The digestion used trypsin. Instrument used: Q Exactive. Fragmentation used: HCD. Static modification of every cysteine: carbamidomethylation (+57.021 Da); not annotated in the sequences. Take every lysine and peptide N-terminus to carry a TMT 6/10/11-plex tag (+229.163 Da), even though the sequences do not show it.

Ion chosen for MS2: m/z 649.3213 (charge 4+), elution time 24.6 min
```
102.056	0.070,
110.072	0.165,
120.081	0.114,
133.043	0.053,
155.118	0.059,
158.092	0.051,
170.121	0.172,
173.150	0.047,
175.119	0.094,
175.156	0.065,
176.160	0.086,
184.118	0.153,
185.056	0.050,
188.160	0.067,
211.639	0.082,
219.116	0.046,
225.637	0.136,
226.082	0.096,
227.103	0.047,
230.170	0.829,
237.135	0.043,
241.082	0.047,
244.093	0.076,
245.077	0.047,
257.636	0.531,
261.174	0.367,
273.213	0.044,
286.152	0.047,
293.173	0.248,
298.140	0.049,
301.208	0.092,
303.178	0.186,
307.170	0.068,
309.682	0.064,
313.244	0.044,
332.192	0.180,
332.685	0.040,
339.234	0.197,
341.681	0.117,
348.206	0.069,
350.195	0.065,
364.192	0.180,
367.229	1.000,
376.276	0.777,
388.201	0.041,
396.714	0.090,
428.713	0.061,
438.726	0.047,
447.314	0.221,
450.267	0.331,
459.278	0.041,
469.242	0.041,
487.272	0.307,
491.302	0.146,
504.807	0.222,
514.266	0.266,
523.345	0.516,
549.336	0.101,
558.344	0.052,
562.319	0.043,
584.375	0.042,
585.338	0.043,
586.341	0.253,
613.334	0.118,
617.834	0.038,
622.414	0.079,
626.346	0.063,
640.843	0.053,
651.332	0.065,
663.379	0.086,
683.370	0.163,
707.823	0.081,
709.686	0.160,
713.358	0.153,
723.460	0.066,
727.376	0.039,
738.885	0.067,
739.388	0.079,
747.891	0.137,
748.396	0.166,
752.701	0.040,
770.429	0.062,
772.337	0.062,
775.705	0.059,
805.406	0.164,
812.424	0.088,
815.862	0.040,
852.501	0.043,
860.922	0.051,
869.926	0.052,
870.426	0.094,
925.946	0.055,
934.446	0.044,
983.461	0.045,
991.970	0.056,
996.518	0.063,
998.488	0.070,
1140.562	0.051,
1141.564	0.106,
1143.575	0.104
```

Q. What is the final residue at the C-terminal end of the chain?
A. Lysine, i.e. K.

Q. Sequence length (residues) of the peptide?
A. A total of 17 residues.

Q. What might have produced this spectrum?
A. {"HM(ox)VNEEDENQDRETVFK": "confident, 99%"}

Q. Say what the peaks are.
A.
376.28  y1
523.35  y2
622.41  y3
723.46  y4
852.50  y5
504.81  y6^2
562.32  y7^2
626.35  y8^2
683.37  y9^2
747.89  y10^2
805.41  y11^2
869.93  y12^2
934.45  y13^2
367.23  b1
184.12  b1^2
514.27  b2
257.64  b2^2
613.33  b3
307.17  b3^2
727.38  b4
364.19  b4^2
428.71  b5^2
617.83  y8-NH3^2
738.89  y10-H2O^2
860.92  y12-H2O^2
450.27  b2-CH4SO
549.34  b3-CH4SO
663.38  b4-CH4SO
339.23  a1
585.34  a3
226.08  int NE-H2O
244.09  int NE
245.08  int ED
286.15  int RE
102.06  imm(E)
110.07  imm(H)
120.08  imm(F)
230.17  cleaved tag
739.39  y10-H2O^2 13C
748.40  y10^2 13C
870.43  y12^2 13C

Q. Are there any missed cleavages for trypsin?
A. Missed cleavage count: 1; located after R12.

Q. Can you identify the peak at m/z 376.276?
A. m/z 376.276, ion y1, the last residue (K), charge 1+.

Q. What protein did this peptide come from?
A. Nexilin (Nexn, Q7TPW1), residues 218 to 234.

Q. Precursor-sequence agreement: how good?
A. Calculation gives m/z 649.3194, hence an error of +3.0 ppm.